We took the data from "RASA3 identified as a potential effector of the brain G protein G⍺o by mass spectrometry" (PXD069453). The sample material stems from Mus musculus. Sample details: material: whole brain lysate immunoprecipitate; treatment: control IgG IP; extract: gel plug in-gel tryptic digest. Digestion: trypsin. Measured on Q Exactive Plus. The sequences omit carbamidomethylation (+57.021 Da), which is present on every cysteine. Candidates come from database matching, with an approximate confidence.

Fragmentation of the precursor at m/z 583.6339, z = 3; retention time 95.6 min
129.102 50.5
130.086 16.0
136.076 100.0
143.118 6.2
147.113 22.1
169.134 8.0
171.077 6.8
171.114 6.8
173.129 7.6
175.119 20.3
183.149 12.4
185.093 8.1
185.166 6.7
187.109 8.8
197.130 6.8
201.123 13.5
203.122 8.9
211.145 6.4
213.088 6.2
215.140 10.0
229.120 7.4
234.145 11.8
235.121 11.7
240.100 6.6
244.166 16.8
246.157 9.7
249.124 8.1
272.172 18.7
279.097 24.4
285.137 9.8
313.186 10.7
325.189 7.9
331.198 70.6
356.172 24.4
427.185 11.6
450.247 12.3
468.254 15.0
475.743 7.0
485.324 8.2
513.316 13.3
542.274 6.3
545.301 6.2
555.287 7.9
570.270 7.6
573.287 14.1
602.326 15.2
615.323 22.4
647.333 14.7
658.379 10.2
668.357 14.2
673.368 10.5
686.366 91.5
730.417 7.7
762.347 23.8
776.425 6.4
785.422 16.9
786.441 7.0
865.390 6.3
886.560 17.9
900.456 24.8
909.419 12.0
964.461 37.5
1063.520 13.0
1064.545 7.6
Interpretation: KLDESIYDVAFHPSK (confidence 99%)
Mods: none; Chemical formula: C80H121N19O25; Monoisotopic mass: 1747.8781 Da; Share of listed intensity explained: 65%; Bond coverage: 10 of 14; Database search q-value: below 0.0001; Protein: Striatin-3 (Strn3, Q9ERG2); Order not fixed by the main ion series: K1-S5
Ions assigned: 129.102 = y1-H2O, 130.086 = y1-NH3, 136.076 = Imm-Y, 143.118 = internal VA-CO, 147.113 = y1, 171.114 = internal VA, 173.129 = internal SI-CO, 185.093 = internal PS, 201.123 = internal SI, 229.120 = internal LD, 234.145 = y2, 235.121 = b4-NH3^2+, 279.097 = internal YD, 285.137 = internal FH, 313.186 = y3-H2O, 331.198 = y3, 356.172 = internal AFH, 450.247 = y4-H2O, 468.254 = y4, 573.287 = b5, 615.323 = y5, 658.379 = a6, 668.357 = b6-H2O, 686.366 = b6, 785.422 = y7, 900.456 = y8, 964.461 = b8, 1063.520 = b9